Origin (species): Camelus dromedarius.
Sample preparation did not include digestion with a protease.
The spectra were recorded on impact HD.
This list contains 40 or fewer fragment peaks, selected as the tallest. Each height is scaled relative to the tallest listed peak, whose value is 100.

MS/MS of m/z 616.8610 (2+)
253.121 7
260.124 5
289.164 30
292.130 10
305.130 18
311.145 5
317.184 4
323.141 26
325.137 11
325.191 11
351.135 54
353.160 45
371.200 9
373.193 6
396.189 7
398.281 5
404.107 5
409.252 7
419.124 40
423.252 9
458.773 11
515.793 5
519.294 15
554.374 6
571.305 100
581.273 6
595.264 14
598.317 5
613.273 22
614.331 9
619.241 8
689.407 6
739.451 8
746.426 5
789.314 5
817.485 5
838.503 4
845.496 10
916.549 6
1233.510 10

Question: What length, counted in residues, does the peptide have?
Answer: The peptide is 12 residues long.

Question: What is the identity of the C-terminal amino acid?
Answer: Leucine or isoleucine (L/I).

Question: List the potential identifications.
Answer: YQKVVAGVANAL
Match probability: 99%
Could also be: nothing close

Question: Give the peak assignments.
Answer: 292.130 (b2+), 317.184 (y3+), 371.200 (y4-NH3+), 423.252 (b8++), 458.773 (b9++), 515.793 (b10++), 519.294 (b4+), 598.317 (y7-NH3+), 689.407 (b6+), 746.426 (b7+), 845.496 (b8+), 916.549 (b9+)

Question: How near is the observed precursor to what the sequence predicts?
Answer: Against the calculated m/z of 616.8535, the error is +12.1 ppm.

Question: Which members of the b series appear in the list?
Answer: b2, b4, b6, b7, b8, b9 and b10.

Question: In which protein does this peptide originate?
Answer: Hemoglobin subunit beta (HBB, P68231), residues 131 to 142 (other genes whose proteins hold it: 1).